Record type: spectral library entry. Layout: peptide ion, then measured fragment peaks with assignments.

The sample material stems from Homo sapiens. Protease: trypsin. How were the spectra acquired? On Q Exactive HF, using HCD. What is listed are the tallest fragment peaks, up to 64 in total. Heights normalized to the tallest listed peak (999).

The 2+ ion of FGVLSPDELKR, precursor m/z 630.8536
87.056	67	?
87.100	71	?
101.071	172	?
102.055	153	immonium E
110.072	418	?
120.081	999	immonium F
129.102	626	?
130.087	136	?
136.076	381	?
143.118	106	?
147.113	283	?
155.081	70	?
159.092	63	?
165.015	170	?
169.134	83	?
171.113	60	?
173.129	135	LS-CO internal
175.119	473	y1+
177.102	349	a2+
183.113	62	LS-H2O internal
183.149	96	?
185.129	59	?
185.166	59	?
187.145	72	?
197.128	88	?
199.181	125	?
201.123	165	LS internal
204.135	93	?
205.097	319	b2+
215.140	102	?
217.136	75	?
221.129	179	?
233.166	64	?
244.167	83	?
249.124	127	?
259.144	77	?
260.197	92	?
261.160	60	?
272.172	79	?
284.171	101	?
304.166	272	b3+
312.083	81	?
340.081	60	?
371.201	98	?
379.214	129	y6++
422.729	94	y7++
457.260	62	?
471.333	60	?
485.252	77	?
486.267	79	b5-H2O+
503.264	65	?
545.346	89	y4+
613.351	139	?
621.355	70	?
622.362	71	?
674.395	64	?
757.422	565	y6+
844.451	594	y7+
888.506	76	?
898.411	62	?
945.520	74	?
948.509	68	?
957.537	396	y8+
1011.476	88	?
Reliability: almost certain, 99%